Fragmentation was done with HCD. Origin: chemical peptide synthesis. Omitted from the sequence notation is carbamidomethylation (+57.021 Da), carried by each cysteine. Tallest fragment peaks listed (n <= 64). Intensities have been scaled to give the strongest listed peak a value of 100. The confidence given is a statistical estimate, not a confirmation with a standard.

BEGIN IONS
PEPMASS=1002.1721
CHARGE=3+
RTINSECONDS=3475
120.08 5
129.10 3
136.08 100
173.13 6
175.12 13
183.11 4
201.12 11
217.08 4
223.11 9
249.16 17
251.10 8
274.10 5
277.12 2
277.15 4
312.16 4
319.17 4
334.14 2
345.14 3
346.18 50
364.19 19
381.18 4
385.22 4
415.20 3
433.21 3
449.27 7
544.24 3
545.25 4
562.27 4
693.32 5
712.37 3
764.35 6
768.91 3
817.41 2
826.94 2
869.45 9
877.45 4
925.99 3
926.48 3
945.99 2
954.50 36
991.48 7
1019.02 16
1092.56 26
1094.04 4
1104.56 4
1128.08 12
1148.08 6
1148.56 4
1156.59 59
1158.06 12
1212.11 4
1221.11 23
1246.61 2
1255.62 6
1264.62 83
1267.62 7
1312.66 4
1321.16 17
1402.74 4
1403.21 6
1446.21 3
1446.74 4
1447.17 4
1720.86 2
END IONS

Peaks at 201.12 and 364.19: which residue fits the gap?
The separation is 163.07, consistent with tyrosine (Y) at residue mass 163.06.

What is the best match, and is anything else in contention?
- LSYISEGAFEGLSNLRYLNLAMCNLR (99%)

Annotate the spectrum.
mz,ion
120.08,Imm-F
136.08,Imm-Y
173.13,a(2)
175.12,y(1)
183.11,b(2)-H2O
201.12,b(2)
217.08,internal SE
223.11,internal SY-CO
249.16,internal YI-CO
251.10,internal SY
274.10,internal SEG
277.12,internal FE
277.15,internal YI
334.14,internal FEG
345.14,internal SEGA
346.18,b(3)-H2O
364.19,b(3)
385.22,y(3)-NH3
545.25,y(4)-NH3
562.27,y(4)
693.32,y(5)
712.37,y(11)^2
764.35,y(6)
768.91,y(12)^2
817.41,y(13)-NH3^2
869.45,b(16)^2
877.45,y(7)
925.99,y(15)^2
945.99,y(16)-NH3^2
954.50,y(16)^2
991.48,y(8)
1019.02,y(17)^2
1092.56,y(18)^2
1104.56,y(9)
1128.08,y(19)^2
1148.08,b(21)-NH3^2
1156.59,b(21)^2
1212.11,y(21)-H2O^2
1221.11,y(21)^2
1255.62,y(22)-H2O^2
1264.62,y(22)^2
1267.62,b(12)
1312.66,y(23)-NH3^2
1321.16,y(23)^2
1446.21,y(25)^2
1720.86,b(16)-NH3